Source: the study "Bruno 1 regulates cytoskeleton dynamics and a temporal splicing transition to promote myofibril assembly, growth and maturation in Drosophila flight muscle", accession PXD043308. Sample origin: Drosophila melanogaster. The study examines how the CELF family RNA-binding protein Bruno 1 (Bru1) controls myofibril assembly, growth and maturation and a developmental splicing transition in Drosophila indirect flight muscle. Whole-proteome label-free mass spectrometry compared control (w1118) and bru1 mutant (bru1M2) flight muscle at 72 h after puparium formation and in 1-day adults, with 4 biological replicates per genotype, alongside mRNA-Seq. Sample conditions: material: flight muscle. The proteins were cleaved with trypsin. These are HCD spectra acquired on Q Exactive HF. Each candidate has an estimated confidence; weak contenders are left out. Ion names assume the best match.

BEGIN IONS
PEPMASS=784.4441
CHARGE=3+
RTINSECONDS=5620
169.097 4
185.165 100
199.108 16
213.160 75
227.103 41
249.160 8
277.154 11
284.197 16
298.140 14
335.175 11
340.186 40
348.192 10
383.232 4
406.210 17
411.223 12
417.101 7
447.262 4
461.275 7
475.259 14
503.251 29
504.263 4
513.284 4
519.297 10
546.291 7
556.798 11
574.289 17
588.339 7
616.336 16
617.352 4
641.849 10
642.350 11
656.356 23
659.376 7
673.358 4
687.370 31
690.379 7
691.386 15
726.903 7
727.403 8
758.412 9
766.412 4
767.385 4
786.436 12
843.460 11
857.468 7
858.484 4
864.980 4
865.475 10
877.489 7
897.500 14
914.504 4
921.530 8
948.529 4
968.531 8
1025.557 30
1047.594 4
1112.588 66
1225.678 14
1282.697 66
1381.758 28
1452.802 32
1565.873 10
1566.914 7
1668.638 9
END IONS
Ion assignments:
169.097 → AP internal
185.165 → a2
199.108 → PE-CO internal
213.160 → b2
227.103 → PE internal
249.160 → LY-CO internal
277.154 → LY internal
284.197 → b3
298.140 → APE internal
335.175 → y3
340.186 → PEL internal
348.192 → YIA internal
406.210 → y4
411.223 → APEL internal
447.262 → YIAV internal
461.275 → LYIA internal
503.251 → PELY internal
513.284 → y10 2+
519.297 → y5
556.798 → y11 2+
616.336 → PELYI internal
641.849 → y13 2+
642.350 → y13 2+ iso1
656.356 → y6
687.370 → PELYIA internal
691.386 → y14 2+
726.903 → y15 2+
727.403 → y15 2+ iso1
767.385 → y7-NH3
786.436 → b7
864.980 → y17 2+
897.500 → y8
921.530 → y18 2+
968.531 → y9
1025.557 → y10
1112.588 → y11
1225.678 → y12
1282.697 → y13
1381.758 → y14
1452.802 → y15
1565.873 → y16
Call: IVAPELYIAVGISGAIQHLAGMK (0.99)
Modified residues: none
Theoretical neutral mass: 2350.3083 Da
Error: +0.9 ppm
Matched intensity: 84%
Backbone bonds with an ion: 17 of 22
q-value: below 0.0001
From protein: LD07532p (wal, Q7KLW5)
Position in protein: 279-301
Order not fixed by the main ion series: I1-V2, P4-E5, I16-Q17, G21-K23